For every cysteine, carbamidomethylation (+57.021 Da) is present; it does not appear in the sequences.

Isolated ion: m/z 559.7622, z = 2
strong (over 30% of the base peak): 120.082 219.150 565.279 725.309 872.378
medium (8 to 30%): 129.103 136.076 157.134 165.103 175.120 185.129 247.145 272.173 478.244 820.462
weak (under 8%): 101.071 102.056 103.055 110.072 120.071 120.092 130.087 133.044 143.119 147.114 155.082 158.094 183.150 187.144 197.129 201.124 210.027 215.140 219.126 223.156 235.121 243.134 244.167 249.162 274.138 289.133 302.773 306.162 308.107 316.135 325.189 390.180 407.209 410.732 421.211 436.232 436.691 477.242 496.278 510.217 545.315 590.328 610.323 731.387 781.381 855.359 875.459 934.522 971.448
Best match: FVFCSATMR (99%)
Mods: only the fixed ones | Molecular formula: C49H75N13O13S2 | Monoisotopic mass: 1117.5049 Da | Error: +4.4 ppm | Share of listed intensity explained: 63% | Bond coverage: 8 of 8 | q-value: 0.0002 | Precursor neutral mass: 1117.510 Da | Order not fixed by the main ion series: none
Peak labels:
120.082: imm F
133.044: imm C(cam)
158.094: y1-17
175.120: y1
219.150: a2
247.145: b2
274.138: y5-18^2
289.133: y2-17
306.162: y2
308.107: int FC
390.180: y3-17
407.209: y3
436.691: y7^2
478.244: y4
565.279: y5
725.309: y6
855.359: y7-17
872.378: y7
971.448: y8

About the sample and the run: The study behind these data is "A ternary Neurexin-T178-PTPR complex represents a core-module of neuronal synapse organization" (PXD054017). The study's record names Mus musculus and Rattus norvegicus. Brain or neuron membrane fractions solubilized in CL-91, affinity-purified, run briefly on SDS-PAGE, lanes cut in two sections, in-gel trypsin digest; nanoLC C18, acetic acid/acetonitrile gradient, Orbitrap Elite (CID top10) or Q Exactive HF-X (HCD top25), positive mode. Protease for the digest: trypsin. Fragmented using HCD.